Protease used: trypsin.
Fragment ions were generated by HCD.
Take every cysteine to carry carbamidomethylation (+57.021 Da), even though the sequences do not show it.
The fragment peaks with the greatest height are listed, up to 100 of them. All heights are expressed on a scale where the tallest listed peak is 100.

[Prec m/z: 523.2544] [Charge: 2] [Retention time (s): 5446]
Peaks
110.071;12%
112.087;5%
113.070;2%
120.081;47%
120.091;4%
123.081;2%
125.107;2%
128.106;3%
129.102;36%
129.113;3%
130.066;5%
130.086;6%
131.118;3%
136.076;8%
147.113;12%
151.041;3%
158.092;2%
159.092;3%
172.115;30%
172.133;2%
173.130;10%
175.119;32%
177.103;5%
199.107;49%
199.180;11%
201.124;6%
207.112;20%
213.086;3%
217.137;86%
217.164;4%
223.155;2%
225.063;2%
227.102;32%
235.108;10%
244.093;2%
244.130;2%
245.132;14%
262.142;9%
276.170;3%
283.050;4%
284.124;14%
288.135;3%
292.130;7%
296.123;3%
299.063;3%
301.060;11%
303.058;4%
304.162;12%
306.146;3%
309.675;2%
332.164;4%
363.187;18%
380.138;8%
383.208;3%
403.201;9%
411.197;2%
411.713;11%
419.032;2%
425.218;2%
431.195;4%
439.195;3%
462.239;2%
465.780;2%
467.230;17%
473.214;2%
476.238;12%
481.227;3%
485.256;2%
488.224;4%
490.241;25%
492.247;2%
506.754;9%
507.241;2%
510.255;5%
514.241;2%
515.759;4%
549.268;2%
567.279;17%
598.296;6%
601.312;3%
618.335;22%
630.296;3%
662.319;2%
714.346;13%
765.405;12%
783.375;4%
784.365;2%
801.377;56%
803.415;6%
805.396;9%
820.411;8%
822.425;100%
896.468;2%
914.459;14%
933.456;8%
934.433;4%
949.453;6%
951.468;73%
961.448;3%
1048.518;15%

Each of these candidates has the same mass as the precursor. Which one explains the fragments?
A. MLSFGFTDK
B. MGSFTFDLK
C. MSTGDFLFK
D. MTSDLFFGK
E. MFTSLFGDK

Option A.

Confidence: very high
Explained peaks:
a2: 217.137
y7: 801.377
immonium F: 120.081
y1-H2O: 129.102
y3: 363.187
y5: 567.279
y8: 914.459
b2: 245.132
y6: 714.346
y1: 147.113
y2: 262.142
internal SFG: 292.130
y1-NH3: 130.086
y4: 510.255
b3: 332.164
y7-H2O: 783.375
internal GFT-H2O: 288.135
internal GFT: 306.146
internal SFGF: 439.195
y2-H2O: 244.130
b7: 784.365
y5-H2O: 549.268
y4-H2O: 492.247